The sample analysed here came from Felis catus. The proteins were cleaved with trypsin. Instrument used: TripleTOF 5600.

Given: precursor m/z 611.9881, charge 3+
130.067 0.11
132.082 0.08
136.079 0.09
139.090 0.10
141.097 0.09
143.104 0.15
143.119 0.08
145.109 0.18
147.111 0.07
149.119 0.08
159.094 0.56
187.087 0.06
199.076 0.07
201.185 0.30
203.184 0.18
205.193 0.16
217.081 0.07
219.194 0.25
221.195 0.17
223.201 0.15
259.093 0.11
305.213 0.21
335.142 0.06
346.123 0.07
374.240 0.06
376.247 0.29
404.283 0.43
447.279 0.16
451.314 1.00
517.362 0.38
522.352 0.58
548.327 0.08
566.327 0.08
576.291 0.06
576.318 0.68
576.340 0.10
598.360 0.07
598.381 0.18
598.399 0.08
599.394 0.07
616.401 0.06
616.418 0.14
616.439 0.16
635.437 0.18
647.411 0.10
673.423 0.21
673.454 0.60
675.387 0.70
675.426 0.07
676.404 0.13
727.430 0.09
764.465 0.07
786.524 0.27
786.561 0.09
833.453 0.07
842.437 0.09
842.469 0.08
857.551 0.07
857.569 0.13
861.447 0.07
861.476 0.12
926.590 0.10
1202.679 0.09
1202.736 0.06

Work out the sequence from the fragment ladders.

Since the precursor at m/z 611.9881 has charge 3+, its neutral mass is 1832.942 Da.

y ions, from the C-terminus, starting at water plus a proton (19.018):
y1 451.314: +432.296 = K(+304.21)
y2 598.381: +147.067 = F
y3 727.430: +129.049 = E
y4 842.469: +115.039 = D
What remains between the final y ion and the whole peptide (MH+)? 991.48 = a gap, left open

b series from the N-terminal end, starting value H+ (1.007):
b1 376.247: +375.240 = A with the terminal +304.21
b2 447.279: +71.032 = A
b3 576.340: +129.061 = E
b5 861.476: +285.136 = a gap that could be E + R, or V + W

Joining the ladders at b 861.476 and y 842.469: 131.01 = M

Putting the steps together: [iTRAQ8plex]-AAE<285.136>MDEFK[iTRAQ8plex]. This is not a full sequence.

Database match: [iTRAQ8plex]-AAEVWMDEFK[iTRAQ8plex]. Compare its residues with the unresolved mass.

285.136: VW, 285.148 by calculation
Peptide mass: 1832.959 Da (calculated).

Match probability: 0.99
Peak labels: 159.094 -> imm W; 305.213 -> whole tag; 376.247 -> b1; 447.279 -> b2; 451.314 -> y1; 548.327 -> a3; 576.340 -> b3; 598.381 -> y2; 675.387 -> b4; 727.430 -> y3; 842.469 -> y4; 861.476 -> b5